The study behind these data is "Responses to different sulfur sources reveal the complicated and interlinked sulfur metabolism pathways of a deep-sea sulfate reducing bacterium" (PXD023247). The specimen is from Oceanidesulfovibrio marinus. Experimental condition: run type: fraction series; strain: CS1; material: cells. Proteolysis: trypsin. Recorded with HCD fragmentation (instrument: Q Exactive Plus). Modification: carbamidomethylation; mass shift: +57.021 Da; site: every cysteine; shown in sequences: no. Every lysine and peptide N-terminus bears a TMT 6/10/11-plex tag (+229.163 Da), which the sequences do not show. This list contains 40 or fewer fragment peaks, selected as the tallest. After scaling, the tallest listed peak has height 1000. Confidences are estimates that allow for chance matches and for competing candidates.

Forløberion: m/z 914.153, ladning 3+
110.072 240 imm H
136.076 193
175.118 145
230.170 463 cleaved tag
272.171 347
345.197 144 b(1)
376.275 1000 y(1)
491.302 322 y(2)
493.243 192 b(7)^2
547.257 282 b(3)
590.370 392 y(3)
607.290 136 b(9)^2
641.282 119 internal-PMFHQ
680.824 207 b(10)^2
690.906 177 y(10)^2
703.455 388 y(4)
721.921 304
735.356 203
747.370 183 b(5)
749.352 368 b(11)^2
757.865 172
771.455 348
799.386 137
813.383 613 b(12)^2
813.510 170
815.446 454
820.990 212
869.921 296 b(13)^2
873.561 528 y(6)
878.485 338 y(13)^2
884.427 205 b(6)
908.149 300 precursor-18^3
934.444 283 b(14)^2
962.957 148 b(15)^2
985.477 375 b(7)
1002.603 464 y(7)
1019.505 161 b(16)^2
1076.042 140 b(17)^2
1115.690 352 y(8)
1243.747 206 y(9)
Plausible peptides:
#1 DSDVTHTPMFHQIEGLLVDK (confidence 0.99)
Modifications: only the fixed ones | Calculated mass: 2739.4307 Da | Share of listed intensity explained: 77% | Cleavages seen: 16 of 19 | Organism: Oceanidesulfovibrio marinus | Observed mass: 2739.437 Da